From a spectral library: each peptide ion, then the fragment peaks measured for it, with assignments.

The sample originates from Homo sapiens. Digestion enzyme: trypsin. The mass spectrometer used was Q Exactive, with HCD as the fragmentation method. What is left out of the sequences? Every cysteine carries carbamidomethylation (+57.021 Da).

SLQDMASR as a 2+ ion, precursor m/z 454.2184
142.622 [1.98]
144.076 [2.13]
147.112 [9.28]
151.105 [2.27]
155.117 [2.08]
158.092 [7.93] [y_1-17]
159.113 [24.96]
160.075 [3.40]
170.061 [2.59]
171.077 [2.30]
173.128 [100.00] [a_2]
175.119 [29.79] [y_1]
178.086 [11.54]
183.149 [12.31]
187.108 [10.56]
195.113 [2.31]
201.123 [14.04] [b_2]
211.144 [3.06]
223.107 [83.84]
229.154 [2.32]
232.140 [2.84]
243.714 [1.91]
244.092 [8.09] [internal QD]
245.124 [9.28] [y_2-17]
251.102 [4.46]
262.150 [10.09] [y_2]
276.165 [2.82]
316.158 [4.05] [y_3-17]
317.683 [2.24]
326.170 [8.09]
326.207 [10.96]
333.188 [15.59] [y_3]
345.154 [12.79] [y_6-18^2]
357.249 [13.40]
358.106 [2.75]
461.247 [19.21]
464.228 [41.55] [y_4]
579.255 [23.77] [y_5]
602.325 [2.96]
612.337 [3.88]
615.285 [2.79]
620.336 [11.76]
633.295 [11.43]
656.359 [3.23]
689.297 [3.12] [y_6-18]
690.289 [14.61] [y_6-17]
691.282 [2.90]
707.313 [32.69] [y_6]
719.405 [12.04]
Estimated probability: 99%